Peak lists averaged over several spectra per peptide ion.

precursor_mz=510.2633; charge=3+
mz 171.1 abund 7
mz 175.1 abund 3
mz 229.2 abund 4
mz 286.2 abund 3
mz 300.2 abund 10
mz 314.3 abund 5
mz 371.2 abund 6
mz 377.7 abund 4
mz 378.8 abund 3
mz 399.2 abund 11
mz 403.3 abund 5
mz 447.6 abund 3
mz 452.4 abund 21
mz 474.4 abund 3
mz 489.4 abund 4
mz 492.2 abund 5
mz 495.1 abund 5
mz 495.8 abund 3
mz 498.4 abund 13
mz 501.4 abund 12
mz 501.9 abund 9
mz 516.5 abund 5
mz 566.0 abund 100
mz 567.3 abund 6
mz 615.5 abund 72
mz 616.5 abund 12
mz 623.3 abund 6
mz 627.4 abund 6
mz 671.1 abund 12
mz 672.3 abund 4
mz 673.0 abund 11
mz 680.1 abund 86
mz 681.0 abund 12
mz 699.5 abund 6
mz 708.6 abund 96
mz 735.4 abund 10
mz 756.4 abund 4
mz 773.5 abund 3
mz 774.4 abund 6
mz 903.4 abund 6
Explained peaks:
- y(1), 175.1
- y(3), 403.3
- y(5), 627.4
- y(6), 756.4
- y(7), 903.4
- y(7) 2+, 452.4
- y(8) 2+, 516.5
- y(9) 2+, 566.0
- y(10) 2+, 615.5
- y(11) 2+, 680.1
- y(12) 2+, 708.6
- b(2), 171.1
- b(3), 300.2
- b(4), 399.2
- b(5), 498.4
- b(7), 773.5
- y(11)-H2O 2+, 671.1
- y(12)-H2O 2+, 699.5
- a(4), 371.2
Possible peptides:
  LGEVVQFESHIDR, 99%
Mods: none
Molecular formula: C67H105N19O22
Theoretical neutral mass: 1527.7682 Da
Share of listed intensity explained: 78%
Organism: Schizosaccharomyces pombe
Residues the ladder does not order: S9-H10, I11-D12

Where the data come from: Species of origin: Schizosaccharomyces pombe. Fragmentation was carried out by CID. Expect fragment mass errors of up to 0.5 m/z.